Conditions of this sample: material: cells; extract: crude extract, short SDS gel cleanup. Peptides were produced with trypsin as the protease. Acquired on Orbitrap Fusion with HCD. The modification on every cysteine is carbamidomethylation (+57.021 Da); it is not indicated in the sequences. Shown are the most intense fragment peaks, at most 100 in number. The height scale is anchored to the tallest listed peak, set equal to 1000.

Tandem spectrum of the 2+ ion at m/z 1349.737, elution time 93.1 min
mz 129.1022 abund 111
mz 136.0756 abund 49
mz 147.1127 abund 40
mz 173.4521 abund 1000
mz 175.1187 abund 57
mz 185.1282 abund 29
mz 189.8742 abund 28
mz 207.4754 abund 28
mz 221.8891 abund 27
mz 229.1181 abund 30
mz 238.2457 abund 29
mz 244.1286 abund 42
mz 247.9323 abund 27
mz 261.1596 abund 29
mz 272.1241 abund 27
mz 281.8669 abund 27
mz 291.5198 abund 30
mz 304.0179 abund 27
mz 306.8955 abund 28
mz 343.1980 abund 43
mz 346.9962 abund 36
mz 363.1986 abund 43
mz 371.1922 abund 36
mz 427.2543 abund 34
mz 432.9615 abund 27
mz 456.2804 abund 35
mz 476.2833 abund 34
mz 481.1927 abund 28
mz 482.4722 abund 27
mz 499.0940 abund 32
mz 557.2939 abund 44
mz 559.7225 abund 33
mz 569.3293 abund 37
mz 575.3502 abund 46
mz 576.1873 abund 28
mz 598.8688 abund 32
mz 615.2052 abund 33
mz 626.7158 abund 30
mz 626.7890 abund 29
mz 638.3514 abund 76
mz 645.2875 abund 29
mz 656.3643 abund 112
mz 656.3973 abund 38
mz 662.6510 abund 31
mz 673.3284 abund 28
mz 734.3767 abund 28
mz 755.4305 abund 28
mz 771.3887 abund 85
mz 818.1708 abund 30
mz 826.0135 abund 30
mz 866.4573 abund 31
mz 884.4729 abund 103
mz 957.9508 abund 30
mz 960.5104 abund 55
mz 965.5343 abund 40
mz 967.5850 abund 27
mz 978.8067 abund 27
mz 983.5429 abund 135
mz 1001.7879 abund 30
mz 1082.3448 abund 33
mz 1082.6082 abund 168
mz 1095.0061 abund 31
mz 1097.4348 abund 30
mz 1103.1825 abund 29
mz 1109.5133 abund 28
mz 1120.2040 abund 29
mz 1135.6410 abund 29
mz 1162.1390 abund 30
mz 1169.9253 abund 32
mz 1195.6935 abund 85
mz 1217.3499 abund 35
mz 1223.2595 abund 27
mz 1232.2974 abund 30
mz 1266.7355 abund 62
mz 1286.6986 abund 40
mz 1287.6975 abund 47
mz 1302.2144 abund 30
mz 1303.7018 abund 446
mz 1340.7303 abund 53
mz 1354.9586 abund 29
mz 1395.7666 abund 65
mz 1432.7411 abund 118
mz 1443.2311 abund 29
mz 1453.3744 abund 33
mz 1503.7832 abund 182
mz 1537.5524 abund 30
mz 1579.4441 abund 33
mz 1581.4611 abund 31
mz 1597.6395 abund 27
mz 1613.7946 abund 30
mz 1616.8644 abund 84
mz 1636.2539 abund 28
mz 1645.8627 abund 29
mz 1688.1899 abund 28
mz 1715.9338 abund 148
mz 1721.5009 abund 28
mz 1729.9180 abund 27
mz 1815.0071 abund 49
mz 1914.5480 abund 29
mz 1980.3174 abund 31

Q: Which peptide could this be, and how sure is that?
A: EALDKVDLVVIAEPFVNEAAVLTSR (firm, 99%)

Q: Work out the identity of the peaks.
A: 1303.7018 -> y12, 1503.7832 -> y14, 1082.6082 -> b10, 1715.9338 -> y16, 983.5429 -> b9, 1432.7411 -> y13, 656.3643 -> b6, 884.4729 -> b8, 771.3887 -> b7, 1195.6935 -> b11, 1616.8644 -> y15, 638.3514 -> b6-H2O, 1395.7666 -> b13, 1266.7355 -> b12, 175.1187 -> y1, 960.5104 -> y9, 1340.7303 -> prec-H2O²⁺, 1815.0071 -> y17, 575.3502 -> y5, 557.2939 -> b5, 343.1980 -> internal DKV, 363.1986 -> y3, 244.1286 -> internal DK, 965.5343 -> b9-H2O, 371.1922 -> internal EAAV, 456.2804 -> internal LDKV, 476.2833 -> y4, 427.2543 -> internal VDLV, 866.4573 -> b8-H2O, 229.1181 -> internal LD, 185.1282 -> internal AL, 1135.6410 -> y21²⁺, 272.1241 -> internal EAA

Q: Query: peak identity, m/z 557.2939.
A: m/z 557.2939 corresponds to b5, i.e. the first 5 residues (EALDK), charge 1+.

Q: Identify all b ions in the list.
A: b5, b6, b7, b8, b9, b10, b11, b12 and b13.